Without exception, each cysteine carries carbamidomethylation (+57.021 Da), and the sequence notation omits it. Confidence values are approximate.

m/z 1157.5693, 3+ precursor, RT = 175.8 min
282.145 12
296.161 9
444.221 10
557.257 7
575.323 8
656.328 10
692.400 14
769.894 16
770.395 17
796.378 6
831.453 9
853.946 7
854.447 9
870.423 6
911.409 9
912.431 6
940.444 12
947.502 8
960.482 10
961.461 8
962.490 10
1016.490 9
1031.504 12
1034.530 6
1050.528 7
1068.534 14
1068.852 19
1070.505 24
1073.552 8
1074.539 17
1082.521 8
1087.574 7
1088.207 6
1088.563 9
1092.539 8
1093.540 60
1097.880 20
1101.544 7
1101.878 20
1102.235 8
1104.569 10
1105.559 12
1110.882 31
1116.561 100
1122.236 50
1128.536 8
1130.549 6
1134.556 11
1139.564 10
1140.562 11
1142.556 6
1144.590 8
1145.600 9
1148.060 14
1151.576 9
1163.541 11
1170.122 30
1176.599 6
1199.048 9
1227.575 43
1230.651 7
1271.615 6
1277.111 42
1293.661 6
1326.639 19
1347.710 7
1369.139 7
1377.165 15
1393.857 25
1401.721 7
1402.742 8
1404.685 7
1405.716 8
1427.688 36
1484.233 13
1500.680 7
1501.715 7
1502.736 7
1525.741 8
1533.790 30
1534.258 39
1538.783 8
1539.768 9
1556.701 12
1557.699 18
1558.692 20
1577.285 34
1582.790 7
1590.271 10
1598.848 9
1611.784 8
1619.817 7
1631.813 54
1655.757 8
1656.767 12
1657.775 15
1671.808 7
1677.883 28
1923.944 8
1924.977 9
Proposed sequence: (ac)-M(ox)KSVITTVVGAADSASRFPSASDMESVQGSIQR
Confidence: likely, 80%
Next best: M(ox)K(ac)SVITTVVGAADSASRFPSASDMESVQGSIQR, long shot, 10%
Precursor neutral mass: 3469.686 Da
Fragment matches, taking the likeliest candidate: 1116.561: y10-18; 1227.575: y24^2; 1277.111: y25^2; 1427.688: y28^2; 1577.285: y31^2; 1070.505: y20^2; 1326.639: y26^2; 1377.165: y27^2; 1484.233: y29^2; 1134.556: y10; 1163.541: y22^2; 1199.048: y23^2; 1151.576: parent-18^3; 796.378: y15^2

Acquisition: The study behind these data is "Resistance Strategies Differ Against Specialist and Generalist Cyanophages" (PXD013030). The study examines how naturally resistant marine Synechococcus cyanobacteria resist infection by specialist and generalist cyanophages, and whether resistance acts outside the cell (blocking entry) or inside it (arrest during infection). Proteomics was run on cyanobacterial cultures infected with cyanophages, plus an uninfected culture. Experimental condition: organism: Synechococcus; treatment: cyanophage infection. Digested with trypsin. Run on Q Exactive, fragmented with HCD.